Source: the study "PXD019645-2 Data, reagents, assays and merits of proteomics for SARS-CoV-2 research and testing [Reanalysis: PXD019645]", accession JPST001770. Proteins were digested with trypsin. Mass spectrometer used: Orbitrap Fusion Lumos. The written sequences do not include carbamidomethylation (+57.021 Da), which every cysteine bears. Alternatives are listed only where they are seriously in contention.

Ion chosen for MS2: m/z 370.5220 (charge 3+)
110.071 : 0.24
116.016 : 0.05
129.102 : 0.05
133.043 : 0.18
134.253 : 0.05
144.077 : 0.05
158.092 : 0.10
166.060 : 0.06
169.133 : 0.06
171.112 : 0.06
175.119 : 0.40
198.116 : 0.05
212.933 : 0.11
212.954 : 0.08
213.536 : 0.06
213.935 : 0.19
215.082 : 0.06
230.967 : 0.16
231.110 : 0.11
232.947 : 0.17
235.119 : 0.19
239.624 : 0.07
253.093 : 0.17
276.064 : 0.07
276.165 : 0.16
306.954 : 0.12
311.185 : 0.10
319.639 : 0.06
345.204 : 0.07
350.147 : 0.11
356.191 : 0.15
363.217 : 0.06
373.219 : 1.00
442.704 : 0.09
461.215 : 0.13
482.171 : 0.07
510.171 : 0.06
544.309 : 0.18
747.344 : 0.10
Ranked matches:
1) KPHDCVPTR - confident
Elemental formula: C46H76N16O14S
Calculated monoisotopic mass: 1108.5448 Da
Mass error: -0.5 ppm
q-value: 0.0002
Neutral mass: 1108.544 Da
Interpreted peaks: 373.219 = y3, 175.119 = y1, 110.071 = immonium H, 235.119 = int(PH), 133.043 = immonium C(cam), 253.093 = int(HD), 276.165 = y2, 356.191 = y3-NH3, 461.215 = b4-NH3, 350.147 = int(PHD), 231.110 = b4-NH3++, 747.344 = y6, 158.092 = y1-NH3, 442.704 = y7++, 239.624 = b4++, 345.204 = b3-H2O, 276.064 = int(DC), 363.217 = b3, 319.639 = b5++